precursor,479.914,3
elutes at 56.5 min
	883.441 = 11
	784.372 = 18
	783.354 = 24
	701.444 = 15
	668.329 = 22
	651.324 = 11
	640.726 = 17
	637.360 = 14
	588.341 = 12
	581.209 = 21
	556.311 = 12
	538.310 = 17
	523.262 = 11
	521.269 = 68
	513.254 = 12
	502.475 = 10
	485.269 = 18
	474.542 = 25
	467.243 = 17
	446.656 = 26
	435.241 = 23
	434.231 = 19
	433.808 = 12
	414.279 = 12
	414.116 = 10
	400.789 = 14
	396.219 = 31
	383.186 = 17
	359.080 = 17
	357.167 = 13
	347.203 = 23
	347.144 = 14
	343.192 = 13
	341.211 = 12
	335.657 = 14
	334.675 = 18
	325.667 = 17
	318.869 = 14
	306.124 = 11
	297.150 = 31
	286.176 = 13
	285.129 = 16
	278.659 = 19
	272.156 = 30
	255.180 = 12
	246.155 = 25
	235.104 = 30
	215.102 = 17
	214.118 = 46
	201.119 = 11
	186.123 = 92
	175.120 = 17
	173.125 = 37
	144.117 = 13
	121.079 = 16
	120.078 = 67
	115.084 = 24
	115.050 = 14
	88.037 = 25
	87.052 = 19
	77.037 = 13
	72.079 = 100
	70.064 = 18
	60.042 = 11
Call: NVTVAAVDFSSTAR
Match confidence: very high
Modified residues: none
Calculated mass: 1436.7260 Da
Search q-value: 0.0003
Source protein: Large ribosomal subunit protein eL18 (rpl18A, I3R8A5)
Precursor neutral mass: 1436.720 Da
Stretches of unproven order: N1-V2, T3-A5
Identified fragments:
72.079 imm. V
175.120 y1
186.123 a2
214.118 b2
215.102 int. VD
246.155 y2
297.150 b3-H2O
325.667 y6-H2O²⁺
334.675 y6²⁺
347.203 y3
383.186 y7-H2O²⁺
396.219 b4-H2O
434.231 y4
485.269 b5
521.269 y5
556.311 b6
637.360 b7-H2O
668.329 y6
783.354 y7

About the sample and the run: The sample was sourced from Haloferax mediterranei ATCC 33500. The protein sample was treated with trypsin for digestion. Fragmentation = CID.